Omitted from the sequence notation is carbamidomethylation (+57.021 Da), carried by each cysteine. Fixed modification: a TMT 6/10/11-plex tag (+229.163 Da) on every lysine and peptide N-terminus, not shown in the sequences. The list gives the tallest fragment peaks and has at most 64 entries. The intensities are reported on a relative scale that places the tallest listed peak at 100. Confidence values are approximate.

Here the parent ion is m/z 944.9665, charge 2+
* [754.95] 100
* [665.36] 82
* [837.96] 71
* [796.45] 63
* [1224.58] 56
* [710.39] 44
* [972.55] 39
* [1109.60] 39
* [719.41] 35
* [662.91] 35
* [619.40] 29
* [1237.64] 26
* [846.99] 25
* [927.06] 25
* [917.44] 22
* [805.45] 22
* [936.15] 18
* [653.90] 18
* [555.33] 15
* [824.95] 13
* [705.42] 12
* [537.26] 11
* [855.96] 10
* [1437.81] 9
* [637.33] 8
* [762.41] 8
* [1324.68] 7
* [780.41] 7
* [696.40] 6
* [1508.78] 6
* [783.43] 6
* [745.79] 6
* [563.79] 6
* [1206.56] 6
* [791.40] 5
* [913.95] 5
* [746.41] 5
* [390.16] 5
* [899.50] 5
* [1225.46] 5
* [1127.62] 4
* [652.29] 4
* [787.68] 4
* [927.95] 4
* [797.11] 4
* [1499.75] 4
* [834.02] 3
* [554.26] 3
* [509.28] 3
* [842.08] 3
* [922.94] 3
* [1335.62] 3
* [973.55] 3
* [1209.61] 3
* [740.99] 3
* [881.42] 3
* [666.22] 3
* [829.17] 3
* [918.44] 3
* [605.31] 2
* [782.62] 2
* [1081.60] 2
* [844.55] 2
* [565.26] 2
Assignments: [(565.26, "y5"), (652.29, "y6 +S"), (780.41, "y7 +Q"), (917.44, "y8 +H"), (1127.62, "y10 +PI"), (1224.58, "y11 +P"), (1499.75, "y13 +FQ"), (390.16, "b1 +C"), (537.26, "b2 +F"), (665.36, "b3 +Q"), (972.55, "b6 +PPI"), (1109.60, "b7 +H"), (1237.64, "b8 +Q"), (619.40, "b8++"), (1324.68, "b9 +S"), (662.91, "b9++"), (1437.81, "b10 +L"), (719.41, "b10++"), (1508.78, "b11 +A"), (754.95, "b11++"), (805.45, "b12++ +T"), (855.96, "b13++ +T"), (899.50, "y8-H2O"), (1206.56, "y11-H2O"), (1335.62, "y12-NH3"), (653.90, "b9-H2O++"), (846.99, "b13-H2O++"), (509.28, "a2"), (637.33, "a3"), (1081.60, "a7"), (1209.61, "a8"), (555.33, "b7++ or y10-H2O++"), (936.15, "prec-H2O++"), (666.22, "b3 isotope"), (918.44, "y8 isotope"), (973.55, "b6 isotope"), (1225.46, "y11 isotope")]
Leading candidate: CFQPPIHQSLATTC
Confidence: very high, 99%
Competing matches: -
Mods: only the fixed ones
Monoisotopic mass: 1887.9174 Da
Error: +0.5 ppm
Matched intensity: 68%
Species: Homo sapiens
Precursor neutral mass: 1887.918 Da
Stretches of unproven order: P5-I6

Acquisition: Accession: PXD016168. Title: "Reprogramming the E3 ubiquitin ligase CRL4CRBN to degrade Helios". The origin of the sample is Homo sapiens. Sample conditions: run type: fraction series; strain: Jurkat; material: cells; health: T-cell acute lymphoblastic leukemia cell line; time: 4 hours; tmt channels: vehicle (DMSO) x3, ALV1 1 µM, ALV2 1 µM; fraction: 9. Protease for the digest: trypsin. The instrument in this experiment was Orbitrap Fusion Lumos; ions were fragmented by CID. Low-resolution MS/MS; allow 0.5 m/z on fragment masses.